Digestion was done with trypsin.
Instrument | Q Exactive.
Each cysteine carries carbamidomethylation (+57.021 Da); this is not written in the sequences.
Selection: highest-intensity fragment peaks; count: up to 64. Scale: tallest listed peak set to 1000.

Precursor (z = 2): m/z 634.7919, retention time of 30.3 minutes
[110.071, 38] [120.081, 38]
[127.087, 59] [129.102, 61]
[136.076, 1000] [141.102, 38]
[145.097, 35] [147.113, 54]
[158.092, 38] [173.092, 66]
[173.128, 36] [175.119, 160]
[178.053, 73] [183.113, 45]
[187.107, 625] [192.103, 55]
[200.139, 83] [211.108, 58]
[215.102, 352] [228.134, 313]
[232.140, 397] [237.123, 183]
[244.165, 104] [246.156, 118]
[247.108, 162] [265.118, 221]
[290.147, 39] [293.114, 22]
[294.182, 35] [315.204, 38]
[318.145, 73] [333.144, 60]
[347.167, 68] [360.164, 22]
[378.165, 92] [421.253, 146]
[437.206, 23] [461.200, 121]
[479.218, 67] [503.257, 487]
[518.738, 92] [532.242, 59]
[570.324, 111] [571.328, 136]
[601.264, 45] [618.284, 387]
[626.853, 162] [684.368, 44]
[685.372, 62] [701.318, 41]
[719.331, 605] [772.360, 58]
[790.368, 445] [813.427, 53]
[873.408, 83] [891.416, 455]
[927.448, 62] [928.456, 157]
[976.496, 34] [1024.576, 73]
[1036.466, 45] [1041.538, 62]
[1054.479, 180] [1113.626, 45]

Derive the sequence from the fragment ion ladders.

A neutral mass of 1267.569 Da follows from the precursor at m/z 634.7919 with charge 2+.

Starting from water plus a proton (19.018), the y series reads from the C-terminus:
y1 175.119: +156.101 = R
y2 232.140: +57.021 = G
y3 347.167: +115.027 = D
y ion 503.257: +156.090 = a gap that fits R, or G + V (order open)
y ion 618.284: +115.027 = tentatively D
y ion 719.331: +101.047 = T
y ion 790.368: +71.037 = A
y ion 891.416: +101.048 = T
y ion 1054.479: +163.063 = Y
The last y ion falls 214.10 short of MH+, which corresponds to a gap that fits D + V (order open)

The b series goes from the N-terminus, and its starting value is a proton (1.007):
b2 215.102: +214.095 = a gap that fits D + V (order open)
b3 378.165: +163.063 = Y
b4 479.218: +101.053 = T

From these steps alone: [214.095]YTAT[115.027][156.090]DGR.

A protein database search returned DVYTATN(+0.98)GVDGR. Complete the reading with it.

The gap of 214.095 is DV, calculated 214.095.
The gap of 115.027 is N(+0.98), calculated 115.027.
The gap of 156.090 is GV, calculated 156.090.
Its calculated mass is 1267.568 Da, and the precursor gives 1267.569.

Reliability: 99%
Labelled peaks: imm. Y at 136.08, int(TA-28) at 145.10, y1-17 at 158.09, int(TA) at 173.09, y1 at 175.12, a2 at 187.11, b2 at 215.10, y2 at 232.14, int(YT-28) at 237.12, int(YT-18) at 247.11, int(YT) at 265.12, y3 at 347.17, b3 at 378.17, y9-18^2+ at 437.21, b4-18 at 461.20, b4 at 479.22, y5 at 503.26, y10-18^2+ at 518.74, b5-18 at 532.24, y6 at 618.28, y7-18 at 701.32, y7 at 719.33, y8-18 at 772.36, y8 at 790.37, y9-18 at 873.41, y9 at 891.42, y10-18 at 1036.47, y10 at 1054.48